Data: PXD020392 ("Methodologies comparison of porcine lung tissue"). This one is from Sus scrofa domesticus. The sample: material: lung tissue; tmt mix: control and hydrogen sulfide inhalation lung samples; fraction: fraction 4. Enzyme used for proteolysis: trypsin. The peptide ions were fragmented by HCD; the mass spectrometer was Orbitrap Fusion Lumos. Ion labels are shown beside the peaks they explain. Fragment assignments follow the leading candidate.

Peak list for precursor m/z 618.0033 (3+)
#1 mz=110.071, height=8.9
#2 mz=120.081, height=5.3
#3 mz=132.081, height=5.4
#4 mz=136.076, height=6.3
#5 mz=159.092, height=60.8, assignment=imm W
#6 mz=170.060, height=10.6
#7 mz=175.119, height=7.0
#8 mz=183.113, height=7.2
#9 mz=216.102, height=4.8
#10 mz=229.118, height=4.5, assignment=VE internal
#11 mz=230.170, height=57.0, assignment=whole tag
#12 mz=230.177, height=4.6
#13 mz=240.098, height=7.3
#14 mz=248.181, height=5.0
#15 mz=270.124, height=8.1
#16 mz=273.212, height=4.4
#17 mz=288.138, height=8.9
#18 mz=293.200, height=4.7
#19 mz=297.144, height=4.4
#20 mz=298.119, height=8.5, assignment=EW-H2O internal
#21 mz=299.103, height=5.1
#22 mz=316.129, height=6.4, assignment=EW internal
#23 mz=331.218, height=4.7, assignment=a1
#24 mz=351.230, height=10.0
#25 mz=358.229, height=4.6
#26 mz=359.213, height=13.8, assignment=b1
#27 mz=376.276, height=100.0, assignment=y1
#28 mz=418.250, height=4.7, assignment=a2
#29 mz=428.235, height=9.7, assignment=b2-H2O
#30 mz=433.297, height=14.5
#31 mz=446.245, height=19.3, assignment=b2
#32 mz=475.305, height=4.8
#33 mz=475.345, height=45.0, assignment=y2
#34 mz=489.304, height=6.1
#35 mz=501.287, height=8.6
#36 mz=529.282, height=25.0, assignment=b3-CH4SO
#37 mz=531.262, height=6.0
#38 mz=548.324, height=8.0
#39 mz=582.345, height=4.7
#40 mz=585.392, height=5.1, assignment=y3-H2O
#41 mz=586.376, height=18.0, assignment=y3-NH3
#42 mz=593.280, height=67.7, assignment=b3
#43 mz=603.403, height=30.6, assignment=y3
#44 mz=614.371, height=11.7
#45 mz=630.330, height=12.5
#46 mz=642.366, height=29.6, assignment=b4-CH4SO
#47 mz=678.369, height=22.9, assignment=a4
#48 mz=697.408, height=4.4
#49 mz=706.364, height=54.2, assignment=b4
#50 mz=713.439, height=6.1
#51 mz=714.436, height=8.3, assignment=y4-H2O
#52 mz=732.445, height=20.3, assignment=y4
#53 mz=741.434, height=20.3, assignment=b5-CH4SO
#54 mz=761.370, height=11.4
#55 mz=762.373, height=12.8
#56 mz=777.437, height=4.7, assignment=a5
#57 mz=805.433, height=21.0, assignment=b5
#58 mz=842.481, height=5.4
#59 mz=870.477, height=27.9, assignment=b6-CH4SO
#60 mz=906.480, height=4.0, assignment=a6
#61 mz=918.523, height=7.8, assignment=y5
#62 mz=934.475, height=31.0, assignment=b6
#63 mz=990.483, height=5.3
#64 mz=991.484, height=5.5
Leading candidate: (+229.16)-ESM(+15.99)LVEWEQVK(+229.16), 0.99
Formula: C77[13C]8H136N16[15N]2O25S
Calculated mass: 1850.9854 Da
Error: +1.5 ppm
Explained intensity: 75%
Backbone bonds with an ion: 10 of 10
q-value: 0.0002
Order taken from the database: none